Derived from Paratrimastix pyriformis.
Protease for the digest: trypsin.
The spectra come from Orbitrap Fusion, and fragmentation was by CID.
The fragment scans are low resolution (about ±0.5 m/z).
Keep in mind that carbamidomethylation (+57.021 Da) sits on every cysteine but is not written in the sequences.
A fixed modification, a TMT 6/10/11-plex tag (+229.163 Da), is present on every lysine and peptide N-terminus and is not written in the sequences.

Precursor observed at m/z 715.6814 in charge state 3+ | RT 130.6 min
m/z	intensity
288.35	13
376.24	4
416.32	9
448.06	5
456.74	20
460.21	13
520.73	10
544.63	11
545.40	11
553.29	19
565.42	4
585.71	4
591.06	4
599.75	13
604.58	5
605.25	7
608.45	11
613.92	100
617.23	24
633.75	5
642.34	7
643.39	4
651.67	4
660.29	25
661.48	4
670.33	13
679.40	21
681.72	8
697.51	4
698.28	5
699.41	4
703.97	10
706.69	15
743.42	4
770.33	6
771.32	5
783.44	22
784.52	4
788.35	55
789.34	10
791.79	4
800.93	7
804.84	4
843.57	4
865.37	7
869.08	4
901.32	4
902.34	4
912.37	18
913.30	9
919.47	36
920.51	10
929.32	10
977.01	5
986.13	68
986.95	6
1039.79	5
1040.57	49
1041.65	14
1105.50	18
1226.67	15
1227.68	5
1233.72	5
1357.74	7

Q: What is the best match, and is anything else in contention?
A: YYNLEQWMQDEQIR
Est. probability: 99%
Also possible: none found

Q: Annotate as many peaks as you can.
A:
m/z 288.35: y2
m/z 416.32: y3
m/z 660.29: y5
m/z 788.35: y6
m/z 919.47: y7
m/z 460.21: y7++
m/z 1105.50: y8
m/z 553.29: y8++
m/z 1233.72: y9
m/z 617.23: y9++
m/z 681.72: y10++
m/z 670.33: b3
m/z 783.44: b4
m/z 912.37: b5
m/z 456.74: b5++
m/z 1040.57: b6
m/z 520.73: b6++
m/z 1226.67: b7
m/z 613.92: b7++
m/z 1357.74: b8
m/z 679.40: b8++
m/z 743.42: b9++
m/z 800.93: b10++
m/z 865.37: b11++
m/z 929.32: b12++
m/z 986.13: b13++
m/z 770.33: y6-H2O
m/z 608.45: y9-H2O++
m/z 977.01: b13-H2O++
m/z 661.48: y5 iso1
m/z 784.52: b4 iso1
m/z 789.34: y6 iso1
m/z 913.30: b5 iso1
m/z 920.51: y7 iso1
m/z 1041.65: b6 iso1
m/z 1227.68: b7 iso1

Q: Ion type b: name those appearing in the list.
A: b3, b4, b5, b6, b7, b8, b9, b10, b11, b12 and b13.

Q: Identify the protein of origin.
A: Uncharacterized protein (PAPYR_1859, A0ABQ8URG2), residues 186 to 199.

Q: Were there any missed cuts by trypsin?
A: No site was missed.